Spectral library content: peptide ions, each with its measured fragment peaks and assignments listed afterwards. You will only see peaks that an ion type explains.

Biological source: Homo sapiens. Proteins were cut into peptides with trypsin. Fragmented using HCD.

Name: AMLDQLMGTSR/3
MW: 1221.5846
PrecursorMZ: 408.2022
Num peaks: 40
158.093 3 y1-NH3+
175.090 18 a2+
175.119 8 y1+
201.124 3 internal LD-CO
201.609 1 y4-H2O++
203.085 17 b2+
214.156 1 internal QL-CO
229.119 6 internal LD
242.151 2 internal QL
244.093 9 internal DQ
245.126 6 y2-NH3+
262.152 6 y2+
267.132 1 y5-H2O++
276.135 2 y5++
316.169 6 b3+
345.189 1 y3-H2O+
346.172 1 y3-NH3+
357.178 15 internal LDQ
360.160 4 internal MLD
363.200 7 y3+
387.700 2 y7-H2O++
402.211 11 y4-H2O+
403.196 5 y4-NH3+
420.221 100 y4+
431.197 7 b4+
470.263 2 internal LDQL
488.222 2 internal MLDQ
531.264 1 a5+
533.251 5 y5-H2O+
534.240 3 y5-NH3+
542.232 3 b5-NH3+
551.262 59 y5+
559.256 11 b5+
654.328 2 b6-H2O+
664.346 10 y6+
672.342 5 b6+
775.378 3 y7-NH3+
792.407 4 y7+
890.407 1 y8-NH3+
907.429 5 y8+
Certainty: 0.99

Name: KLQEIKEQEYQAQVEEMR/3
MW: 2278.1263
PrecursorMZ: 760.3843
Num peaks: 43
101.071 6 imm. Q
102.055 7 imm. E
136.076 16 imm. Y
175.119 28 y1+
201.122 32 internal VE-CO
228.135 8 internal QV
229.118 33 internal VE
242.187 13 b2+
258.109 5 internal QE
292.131 6 internal YQ
306.160 30 y2+
370.246 7 b3+
435.202 9 y3+
499.289 15 b4+
555.303 5 b9-NH3++
563.806 6 b9++
564.239 34 y4+
612.379 27 b5+
645.349 20 b10++
663.310 40 y5+
700.858 6 b11-NH3++
709.363 17 b11++
744.892 16 b12++
754.708 85 prec-NH3+++
774.352 6 y6-NH3+
791.374 59 y6+
808.924 13 b13++
834.400 19 y13++
851.504 7 b7-H2O+
858.446 5 b14++
862.407 100 y7+
890.929 15 y14++
955.443 6 y15++
973.457 5 y8-NH3+
987.493 7 b16++
990.473 42 y8+
1010.472 7 y16-H2O++
1010.978 20 y16-NH3++
1019.489 24 y16++
1076.027 38 y17++
1153.523 26 y9+
1282.574 6 y10+
1289.661 7 b10+
Certainty: 0.99

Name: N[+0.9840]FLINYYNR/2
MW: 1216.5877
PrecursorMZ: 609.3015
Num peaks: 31
120.081 20 imm. F
136.076 7 imm. Y
158.093 2 y1-NH3+
175.119 11 y1+
199.181 14 internal LI-CO
227.175 3 internal LI
228.135 3 internal IN
233.165 2 internal FL-CO
235.108 100 a2+
245.092 3 b2-H2O+
250.119 4 internal NY-CO
261.160 2 internal FL
263.103 68 b2+
272.135 7 y2-NH3+
278.113 4 internal NY
289.162 5 y2+
341.219 2 internal LIN
348.192 5 a3+
358.175 1 b3-H2O+
376.187 16 b3+
391.199 2 internal INY
435.199 5 y3-NH3+
441.180 3 internal NYY
452.226 14 y3+
598.265 2 y4-NH3+
615.290 20 y4+
712.307 12 y5-NH3+
729.333 70 y5+
825.395 4 y6-NH3+
842.417 30 y6+
955.502 11 y7+
Certainty: 0.99

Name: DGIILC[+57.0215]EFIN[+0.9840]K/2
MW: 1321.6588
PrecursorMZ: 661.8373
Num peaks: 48
120.081 7 imm. F
129.102 9 y1-H2O+
130.086 6 y1-NH3+
133.043 4 imm. C(cam)
145.061 5 a2+
147.113 13 y1+
173.056 12 b2+
199.180 19 internal II-CO
201.123 6 internal IN[+0.9840]-CO
227.175 10 internal II
229.118 2 internal IN[+0.9840]
233.165 4 internal FI-CO
244.129 9 y2-H2O+
245.113 10 y2-NH3+
246.128 3 internal LC[+57.0215]-CO
249.123 2 internal EF-CO
258.145 29 a3+
261.160 3 internal FI
262.085 5 internal C[+57.0215]E-CO
262.139 80 y2+
268.129 3 b3-H2O+
274.122 17 internal LC[+57.0215]
277.118 6 internal EF
284.196 4 internal GII
286.139 100 b3+
290.080 31 internal C[+57.0215]E
357.214 6 y3-H2O+
371.228 6 a4+
375.223 36 y3+
381.213 3 b4-H2O+
387.206 8 internal ILC[+57.0215]
390.201 7 internal EFI
399.224 13 b4+
403.164 32 internal LC[+57.0215]E
437.148 54 internal C[+57.0215]EF
462.726 2 y7++
516.248 10 internal ILC[+57.0215]E
522.291 27 y4+
550.232 46 internal LC[+57.0215]EF
633.322 4 y5-H2O+
651.335 17 y5+
793.352 2 y6-H2O+
801.375 2 b7+
811.365 50 y6+
906.435 3 y7-H2O+
924.447 53 y7+
1019.517 3 y8-H2O+
1037.531 24 y8+
Certainty: 0.99